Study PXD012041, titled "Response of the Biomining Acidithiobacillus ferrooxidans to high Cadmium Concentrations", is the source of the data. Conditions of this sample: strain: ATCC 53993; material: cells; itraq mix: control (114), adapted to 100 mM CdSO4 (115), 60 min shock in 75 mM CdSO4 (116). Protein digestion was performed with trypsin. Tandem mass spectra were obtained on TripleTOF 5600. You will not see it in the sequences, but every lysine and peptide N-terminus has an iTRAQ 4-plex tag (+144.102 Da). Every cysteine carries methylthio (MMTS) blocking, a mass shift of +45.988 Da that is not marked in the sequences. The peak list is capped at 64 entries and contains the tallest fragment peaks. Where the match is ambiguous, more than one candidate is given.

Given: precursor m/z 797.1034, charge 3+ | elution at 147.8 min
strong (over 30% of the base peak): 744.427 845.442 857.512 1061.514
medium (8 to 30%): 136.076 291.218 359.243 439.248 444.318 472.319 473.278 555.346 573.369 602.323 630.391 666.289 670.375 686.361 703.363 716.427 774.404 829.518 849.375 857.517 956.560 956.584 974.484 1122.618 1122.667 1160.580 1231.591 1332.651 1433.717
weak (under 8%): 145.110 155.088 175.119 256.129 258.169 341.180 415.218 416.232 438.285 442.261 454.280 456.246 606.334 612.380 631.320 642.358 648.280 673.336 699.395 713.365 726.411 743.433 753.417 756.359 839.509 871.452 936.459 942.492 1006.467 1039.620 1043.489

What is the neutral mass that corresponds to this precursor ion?
Subtract 1.00728 from the m/z and multiply the result by 3: 2388.288 Da.

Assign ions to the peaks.
b6 at 744.427 | y10 at 1061.514 | y8 at 845.442 | y7 at 774.404 | y11 at 1160.580 | b5 at 630.391 | y9 at 974.484 | y6 at 703.363 | y4 at 473.278 | y5 at 602.323 | b4 at 573.369 | b3 at 472.319 | a7 at 829.518 | y14 at 1433.717 | b7 at 857.517 | b8 at 956.584 | y13 at 1332.651 | b2 at 359.243 | b5-H2O at 612.380 | y10-H2O at 1043.489 | b7-H2O at 839.509 | y4-NH3 at 456.246 | b6-H2O at 726.411 | y1 at 175.119 | b9-H2O at 1039.620 | y17-H2O++ at 871.452

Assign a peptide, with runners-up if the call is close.
LTLTGNIVTTAVSEAATEGQIR [very high]